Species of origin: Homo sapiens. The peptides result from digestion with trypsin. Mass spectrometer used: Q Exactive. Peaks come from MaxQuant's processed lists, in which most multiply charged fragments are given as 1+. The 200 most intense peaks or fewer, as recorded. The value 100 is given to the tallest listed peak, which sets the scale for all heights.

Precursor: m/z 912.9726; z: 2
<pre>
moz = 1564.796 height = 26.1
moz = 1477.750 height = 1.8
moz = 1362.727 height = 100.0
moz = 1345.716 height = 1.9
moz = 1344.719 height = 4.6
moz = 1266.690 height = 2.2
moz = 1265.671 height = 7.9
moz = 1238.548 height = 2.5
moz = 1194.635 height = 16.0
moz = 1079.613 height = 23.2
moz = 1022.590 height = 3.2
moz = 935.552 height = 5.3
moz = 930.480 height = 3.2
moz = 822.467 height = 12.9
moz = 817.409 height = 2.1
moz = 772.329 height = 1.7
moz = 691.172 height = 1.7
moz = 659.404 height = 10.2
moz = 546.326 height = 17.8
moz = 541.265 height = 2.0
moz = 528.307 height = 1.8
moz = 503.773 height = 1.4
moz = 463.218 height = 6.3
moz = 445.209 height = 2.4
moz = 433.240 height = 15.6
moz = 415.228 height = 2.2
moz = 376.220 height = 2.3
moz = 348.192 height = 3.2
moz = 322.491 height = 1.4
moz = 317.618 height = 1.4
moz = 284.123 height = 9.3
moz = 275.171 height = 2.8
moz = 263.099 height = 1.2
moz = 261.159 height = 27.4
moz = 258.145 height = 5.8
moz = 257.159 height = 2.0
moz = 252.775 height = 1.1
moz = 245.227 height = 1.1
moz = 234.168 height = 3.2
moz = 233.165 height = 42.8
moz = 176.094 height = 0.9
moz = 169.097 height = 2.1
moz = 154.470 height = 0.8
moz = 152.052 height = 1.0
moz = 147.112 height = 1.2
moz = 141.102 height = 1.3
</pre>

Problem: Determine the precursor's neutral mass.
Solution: It is 1823.931 Da, since (m/z − 1.00728) × 2 gives that value.

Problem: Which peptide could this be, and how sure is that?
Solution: FLSDPADGSLYILGTQK
Assignment confidence: secure, 99%

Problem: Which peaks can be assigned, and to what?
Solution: internal-PA-CO = 141.102, y1 = 147.112, internal-PA = 169.097, a2 = 233.165, a2 isotope = 234.168, y2-H2O = 257.159, y2-NH3 = 258.145, b2 = 261.159, y2 = 275.171, internal-DPA = 284.123, b3 = 348.192, y3 = 376.220, y4-H2O = 415.228, y4 = 433.240, b4-H2O = 445.209, b4 = 463.218, y5-H2O = 528.307, internal-PADGSL = 541.265, y5 = 546.326, y6 = 659.404, y7 = 822.467, y8 = 935.552, y9 = 1022.590, y10 = 1079.613, y11 = 1194.635, y12 = 1265.671, y13-H2O = 1344.719, y13-H2O isotope = 1345.716, y13 = 1362.727, y14 = 1477.750, y15 = 1564.796